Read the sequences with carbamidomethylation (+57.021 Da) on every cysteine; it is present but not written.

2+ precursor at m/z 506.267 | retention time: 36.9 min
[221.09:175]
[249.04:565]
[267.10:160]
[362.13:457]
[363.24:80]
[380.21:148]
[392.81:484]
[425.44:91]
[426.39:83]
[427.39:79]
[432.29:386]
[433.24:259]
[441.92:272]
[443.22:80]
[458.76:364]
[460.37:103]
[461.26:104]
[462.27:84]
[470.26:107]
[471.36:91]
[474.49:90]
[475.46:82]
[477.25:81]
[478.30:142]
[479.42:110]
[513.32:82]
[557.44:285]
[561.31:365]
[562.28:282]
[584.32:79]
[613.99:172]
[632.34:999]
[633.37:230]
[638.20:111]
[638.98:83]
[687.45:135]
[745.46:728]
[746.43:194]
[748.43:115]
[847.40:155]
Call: EHLAEWVK [confident, 99%]
Modified residues: none; Formula: C47H70N12O13; Calculated mass: 1010.5185 Da; Bond coverage: 5 of 7; Protein: sterol 22-desaturase (TCDM_02065, V5BSB7); Protein positions: 165-172; Measured neutral mass: 1010.519 Da
Fragment ions:
b2-H2O 249.04
b2 267.10
b3-H2O 362.13
b3-H2O+i 363.24
b3 380.21
y3 432.29
y7²⁺ 441.92
y4 561.31
y5 632.34
y5+i 633.37
y6 745.46
y6+i 746.43
b6-H2O 748.43
b7-H2O 847.40

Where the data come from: The sample derives from Trypanosoma cruzi Dm28c. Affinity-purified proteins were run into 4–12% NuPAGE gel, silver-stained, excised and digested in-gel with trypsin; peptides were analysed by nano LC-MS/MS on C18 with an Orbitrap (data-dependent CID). Recorded for this sample: strain: Dm28c; genotype: wild type. Cleavage enzyme: trypsin. MS/MS acquired on LTQ Orbitrap XL ETD. Fragments were measured at unit resolution, so match them within 0.5 m/z.